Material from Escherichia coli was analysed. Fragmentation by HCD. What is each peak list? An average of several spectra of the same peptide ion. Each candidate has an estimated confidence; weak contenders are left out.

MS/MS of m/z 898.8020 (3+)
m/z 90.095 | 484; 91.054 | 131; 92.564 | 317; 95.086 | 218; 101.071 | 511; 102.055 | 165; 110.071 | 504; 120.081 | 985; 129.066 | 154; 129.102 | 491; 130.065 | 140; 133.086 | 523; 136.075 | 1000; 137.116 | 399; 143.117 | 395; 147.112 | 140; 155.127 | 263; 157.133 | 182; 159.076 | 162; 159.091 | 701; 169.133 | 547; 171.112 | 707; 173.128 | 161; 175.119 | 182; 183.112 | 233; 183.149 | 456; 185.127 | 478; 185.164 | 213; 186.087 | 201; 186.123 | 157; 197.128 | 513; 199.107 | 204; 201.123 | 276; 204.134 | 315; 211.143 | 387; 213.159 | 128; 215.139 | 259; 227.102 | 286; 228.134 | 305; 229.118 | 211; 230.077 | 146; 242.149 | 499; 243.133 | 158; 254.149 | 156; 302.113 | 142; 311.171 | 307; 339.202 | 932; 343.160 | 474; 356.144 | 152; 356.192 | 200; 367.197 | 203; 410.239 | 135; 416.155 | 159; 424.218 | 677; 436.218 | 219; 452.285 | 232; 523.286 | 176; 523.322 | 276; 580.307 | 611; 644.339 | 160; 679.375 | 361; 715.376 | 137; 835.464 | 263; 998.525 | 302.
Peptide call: GITAGPAYR[+10.0083]INDWASIYGVVGVGYGK
Posterior probability: 90%
Monoisotopic mass: 2693.3841 Da; Matched intensity: 34%
Matched peaks: {"136.075": "imm(Y)", "171.112": "b2", "159.091": "imm(W)", "424.218": "y4", "580.307": "y6", "129.102": "y1-H2O", "343.160": "int IND", "143.117": "a2", "679.375": "y7", "204.134": "y2", "998.525": "y10", "835.464": "y9", "367.197": "y3", "523.286": "y5", "416.155": "int NDW", "186.123": "y2-H2O", "254.149": "b3-H2O", "147.112": "y1"}